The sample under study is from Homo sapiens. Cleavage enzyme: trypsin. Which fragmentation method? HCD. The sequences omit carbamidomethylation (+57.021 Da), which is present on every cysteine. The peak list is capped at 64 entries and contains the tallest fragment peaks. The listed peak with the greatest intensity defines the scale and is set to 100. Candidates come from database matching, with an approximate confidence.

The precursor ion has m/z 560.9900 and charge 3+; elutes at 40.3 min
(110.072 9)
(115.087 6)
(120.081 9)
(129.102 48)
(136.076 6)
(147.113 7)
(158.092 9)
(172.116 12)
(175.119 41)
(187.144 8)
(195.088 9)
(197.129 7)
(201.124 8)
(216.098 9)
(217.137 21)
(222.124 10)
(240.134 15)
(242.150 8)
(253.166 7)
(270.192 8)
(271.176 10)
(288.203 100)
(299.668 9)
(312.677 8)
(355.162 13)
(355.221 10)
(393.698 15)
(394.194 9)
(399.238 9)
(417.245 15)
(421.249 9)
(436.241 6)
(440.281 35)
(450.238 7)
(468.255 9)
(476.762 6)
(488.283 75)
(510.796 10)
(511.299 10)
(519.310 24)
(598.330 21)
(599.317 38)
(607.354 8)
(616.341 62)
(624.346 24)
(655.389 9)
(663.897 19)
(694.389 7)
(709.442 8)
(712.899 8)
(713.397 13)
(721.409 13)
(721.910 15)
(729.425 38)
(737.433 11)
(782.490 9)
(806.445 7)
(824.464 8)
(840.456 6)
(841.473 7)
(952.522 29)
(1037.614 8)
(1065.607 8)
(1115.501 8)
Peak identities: {"y2": 288.20, "y4": 488.28, "y5": 616.34, "y1": 175.12, "y6": 729.43, "y5-NH3": 599.32, "b8": 952.52, "b5": 624.35, "y5-H2O": 598.33, "y11++": 663.90, "b2": 240.13, "y12++ 13C": 721.91, "y3": 417.25, "y12++": 721.41, "b3": 355.16, "y12-NH3++ 13C": 713.40, "b6": 737.43, "y2-NH3": 271.18, "b2-H2O": 222.12, "int SQ": 216.10, "y1-NH3": 158.09, "b8-NH3++": 468.26, "y5-H2O++": 299.67, "y3-H2O": 399.24, "y11-NH3++": 655.39, "b9": 1065.61, "b5++": 312.68, "int IS": 201.12, "int QL": 242.15, "y2-H2O": 270.19, "b7": 824.46, "y10++": 607.35, "a9": 1037.61, "y12-NH3++": 712.90, "b7-H2O": 806.45, "b4-H2O": 450.24, "y7-NH3": 840.46, "b8++": 476.76}
Call: (pyro)-QKDLRISQLQAELR
How sure: strong
Not ruled out: -
Mods: cyclisation to pyroglutamate on the N-terminus
Precursor mass error: +9.7 ppm
Protein's organism: Homo sapiens
Neutral mass: 1679.948 Da
Residues whose order the peaks leave open: Q1-K2